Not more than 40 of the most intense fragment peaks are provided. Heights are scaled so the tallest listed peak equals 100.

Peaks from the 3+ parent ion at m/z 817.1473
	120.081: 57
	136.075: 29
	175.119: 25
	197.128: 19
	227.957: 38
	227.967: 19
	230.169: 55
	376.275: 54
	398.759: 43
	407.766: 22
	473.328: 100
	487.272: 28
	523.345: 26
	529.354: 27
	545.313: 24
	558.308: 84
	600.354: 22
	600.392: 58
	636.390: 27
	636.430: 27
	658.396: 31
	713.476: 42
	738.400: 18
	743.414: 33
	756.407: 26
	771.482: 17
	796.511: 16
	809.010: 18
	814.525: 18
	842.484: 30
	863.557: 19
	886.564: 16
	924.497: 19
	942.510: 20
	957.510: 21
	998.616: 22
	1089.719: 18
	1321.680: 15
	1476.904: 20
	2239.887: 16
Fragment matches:
  175.119 y1
  230.169 intact tag
  529.354 b3
  600.392 b4
  713.476 b5
  743.414 y7
  796.511 b6-H2O
  814.525 b6
  842.484 y8
  957.510 y9
  1321.680 y13-NH3
Leading candidate: [TMT6plex]-VTVAITALLNGPLDVGNQVVAR
Reliability: 0.90
Chemical formula: C106[13C]4H190N29[15N]O32; Calculated mass: 2448.4267 Da; Mass error: -2.7 ppm; Backbone bonds with an ion: 8 of 21; Taxon: Drosophila melanogaster

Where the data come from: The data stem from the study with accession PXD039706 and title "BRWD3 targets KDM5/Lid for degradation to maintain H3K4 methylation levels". organism=Drosophila melanogaster. Recorded for this sample: material: embryos; time: 18-24 h after egg laying; extract: anti-HA immunoprecipitation; mixed conditions: BRWD3-HA IP and Oregon-R control IP, 3 replicates each. Proteins were proteolysed with trypsin. The measurements used Orbitrap Fusion as the mass spectrometer and HCD for fragmentation.